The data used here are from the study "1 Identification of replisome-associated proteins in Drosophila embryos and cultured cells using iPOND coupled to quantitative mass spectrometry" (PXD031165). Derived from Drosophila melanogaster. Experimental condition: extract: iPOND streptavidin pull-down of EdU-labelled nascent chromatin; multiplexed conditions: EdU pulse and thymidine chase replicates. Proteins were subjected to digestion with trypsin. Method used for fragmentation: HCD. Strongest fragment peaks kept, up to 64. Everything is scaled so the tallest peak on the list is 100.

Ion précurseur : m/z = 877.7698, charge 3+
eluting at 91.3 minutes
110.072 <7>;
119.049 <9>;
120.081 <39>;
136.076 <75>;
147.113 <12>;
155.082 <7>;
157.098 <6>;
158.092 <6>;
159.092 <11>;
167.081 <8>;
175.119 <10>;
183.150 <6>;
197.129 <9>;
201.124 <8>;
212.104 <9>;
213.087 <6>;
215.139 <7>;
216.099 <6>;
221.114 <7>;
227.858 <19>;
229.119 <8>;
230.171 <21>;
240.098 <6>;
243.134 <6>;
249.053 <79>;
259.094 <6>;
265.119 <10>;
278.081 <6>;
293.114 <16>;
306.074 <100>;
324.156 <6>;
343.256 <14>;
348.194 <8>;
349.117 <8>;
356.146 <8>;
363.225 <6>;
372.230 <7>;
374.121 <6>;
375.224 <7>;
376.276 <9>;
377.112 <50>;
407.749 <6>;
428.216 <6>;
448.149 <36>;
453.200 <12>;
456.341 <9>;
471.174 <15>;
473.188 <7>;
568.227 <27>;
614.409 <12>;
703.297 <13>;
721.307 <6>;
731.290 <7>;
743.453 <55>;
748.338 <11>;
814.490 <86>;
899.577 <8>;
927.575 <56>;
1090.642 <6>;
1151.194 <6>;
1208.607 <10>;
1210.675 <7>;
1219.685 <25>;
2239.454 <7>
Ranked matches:
- [TMT6plex]-LIGTEAIYEISPPEEDYFNTT 0.90
Molecular formula: C117[13C]4H180N23[15N]O41
Error: +1.3 ppm
Bonds covered: 9 of 20
Species: Drosophila melanogaster
Cleavage: one end was not made by the enzyme
Order not fixed by the main ion series: G3-T4, I10-N19
Marked peaks: {"Imm-F": 120.08, "Imm-Y": 136.08, "y2": 221.11, "intact tag": 230.17, "int(PPE)": 324.16, "b1": 343.26, "int(AIY)": 348.19, "int(PEE)": 356.15, "int(EED)": 374.12, "int(PPEE)": 453.20, "b2": 456.34, "int(PEED)": 471.17, "int(PPEED)": 568.23, "b4": 614.41, "int(PPEEDY)": 731.29, "b5": 743.45, "b6": 814.49, "a7": 899.58, "b7": 927.58, "b8": 1090.64, "b9": 1219.69}